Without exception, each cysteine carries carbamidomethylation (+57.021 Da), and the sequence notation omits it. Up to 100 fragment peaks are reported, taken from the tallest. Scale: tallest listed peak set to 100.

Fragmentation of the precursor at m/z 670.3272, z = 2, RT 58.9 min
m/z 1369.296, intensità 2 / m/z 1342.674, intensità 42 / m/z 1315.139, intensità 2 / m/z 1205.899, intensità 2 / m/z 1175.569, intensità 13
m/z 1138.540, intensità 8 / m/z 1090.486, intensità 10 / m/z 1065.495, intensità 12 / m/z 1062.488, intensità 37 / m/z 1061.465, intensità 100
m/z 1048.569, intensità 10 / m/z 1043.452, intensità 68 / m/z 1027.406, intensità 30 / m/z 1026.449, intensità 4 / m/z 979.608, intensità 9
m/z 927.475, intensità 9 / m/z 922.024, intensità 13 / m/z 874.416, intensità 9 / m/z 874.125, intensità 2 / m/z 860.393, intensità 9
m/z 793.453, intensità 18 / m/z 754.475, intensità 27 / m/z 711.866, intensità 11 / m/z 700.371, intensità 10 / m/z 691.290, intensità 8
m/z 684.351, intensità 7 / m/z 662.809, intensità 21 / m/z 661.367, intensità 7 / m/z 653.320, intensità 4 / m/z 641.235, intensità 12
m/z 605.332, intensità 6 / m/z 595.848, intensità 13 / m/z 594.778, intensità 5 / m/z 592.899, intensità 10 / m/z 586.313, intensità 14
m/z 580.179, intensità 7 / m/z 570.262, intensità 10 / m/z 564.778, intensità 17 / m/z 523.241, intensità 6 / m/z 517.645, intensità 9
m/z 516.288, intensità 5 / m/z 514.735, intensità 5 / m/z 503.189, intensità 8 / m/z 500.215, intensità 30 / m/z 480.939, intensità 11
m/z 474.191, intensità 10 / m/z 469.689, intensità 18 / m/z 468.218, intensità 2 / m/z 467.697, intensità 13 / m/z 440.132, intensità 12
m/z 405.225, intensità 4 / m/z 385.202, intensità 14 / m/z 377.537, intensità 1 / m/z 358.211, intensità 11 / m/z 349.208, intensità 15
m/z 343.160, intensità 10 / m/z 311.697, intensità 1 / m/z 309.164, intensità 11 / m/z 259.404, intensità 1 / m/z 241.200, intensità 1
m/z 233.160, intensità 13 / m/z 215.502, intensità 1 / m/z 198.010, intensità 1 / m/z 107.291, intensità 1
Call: LPFLDNCNSLF, 0.80; alternatively LPFIDNCNSLF, 0.15
Peak assignments (first sequence): 358.211 b3+ | 586.313 b5+ | 700.371 b6+ | 860.393 b7+ | 1061.465 b9+ | 1043.452 b9-H2O+ | 343.160 int LDN | 503.189 int LDNC

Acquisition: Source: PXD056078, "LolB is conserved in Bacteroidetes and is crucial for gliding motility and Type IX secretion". In terms of species, the sample is from Flavobacterium johnsoniae. Enzyme used for proteolysis: trypsin. Which instrument? timsTOF Pro.